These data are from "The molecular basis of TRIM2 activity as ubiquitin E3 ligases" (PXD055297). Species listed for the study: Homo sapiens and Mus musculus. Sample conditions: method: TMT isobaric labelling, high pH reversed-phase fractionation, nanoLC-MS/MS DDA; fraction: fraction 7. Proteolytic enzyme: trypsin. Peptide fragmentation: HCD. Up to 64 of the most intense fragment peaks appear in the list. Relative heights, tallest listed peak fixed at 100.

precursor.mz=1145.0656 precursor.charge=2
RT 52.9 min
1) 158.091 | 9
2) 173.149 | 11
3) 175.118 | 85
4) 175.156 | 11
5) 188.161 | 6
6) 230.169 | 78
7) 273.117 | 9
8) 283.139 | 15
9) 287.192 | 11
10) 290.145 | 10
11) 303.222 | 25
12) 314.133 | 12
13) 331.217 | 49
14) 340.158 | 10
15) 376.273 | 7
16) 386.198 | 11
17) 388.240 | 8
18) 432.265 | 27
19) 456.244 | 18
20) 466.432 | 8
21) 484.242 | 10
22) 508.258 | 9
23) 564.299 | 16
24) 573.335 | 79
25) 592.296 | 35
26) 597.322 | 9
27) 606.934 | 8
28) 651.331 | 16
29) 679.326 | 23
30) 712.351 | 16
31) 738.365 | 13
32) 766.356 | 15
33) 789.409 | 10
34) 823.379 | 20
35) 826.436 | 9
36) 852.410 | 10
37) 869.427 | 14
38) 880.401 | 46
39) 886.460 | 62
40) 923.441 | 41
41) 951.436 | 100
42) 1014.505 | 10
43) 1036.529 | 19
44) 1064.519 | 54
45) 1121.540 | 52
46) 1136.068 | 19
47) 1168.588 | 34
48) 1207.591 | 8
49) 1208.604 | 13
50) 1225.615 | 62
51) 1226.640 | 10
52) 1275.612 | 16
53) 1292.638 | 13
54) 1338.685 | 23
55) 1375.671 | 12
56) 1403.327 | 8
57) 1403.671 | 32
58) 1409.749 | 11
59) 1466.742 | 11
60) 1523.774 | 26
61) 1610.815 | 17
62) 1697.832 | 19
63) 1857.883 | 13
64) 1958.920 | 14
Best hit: [+229.1629]-TTC[+57.0215]SSGGALGPGQPSEGLLDR (prob. 0.99)
Mods: a TMT 6/10/11-plex tag on the N-terminus and carbamidomethylation on C3
Chemical formula: C91[13C]4H158N27[15N]O35S
Protein match: CKLF-like MARVEL transmembrane domain-containing protein 7 (Cmtm7, Q9ESD6)
Protein positions: 10-30
Taxon: Mus musculus
Residues the ladder does not order: P11-G12, S15-E16, G17-L19
Peak labels: 158.091 y1-NH3, 175.118 y1, 230.169 tag ion, 273.117 y2-NH3, 283.139 internal PGQ, 290.145 y2, 303.222 a1, 314.133 internal PSE, 331.217 b1, 340.158 internal GPGQ, 386.198 y3-NH3, 432.265 b2, 564.299 a3, 573.335 y5, 592.296 b3, 597.322 internal PSEGLL, 651.331 a4, 679.326 b4, 738.365 a5, 766.356 b5, 789.409 y7, 823.379 b6, 852.410 a7, 869.427 y8-NH3, 880.401 b7, 886.460 y8, 923.441 a8, 951.436 b8, 1036.529 a9, 1064.519 b9, 1121.540 b10, 1136.068 precursor-H2O++, 1168.588 y11, 1207.591 y12-H2O, 1225.615 y12, 1275.612 b12, 1338.685 y13, 1375.671 a13, 1403.671 b13, 1409.749 y14, 1466.742 y15, 1523.774 y16, 1610.815 y17, 1697.832 y18, 1857.883 y19, 1958.920 y20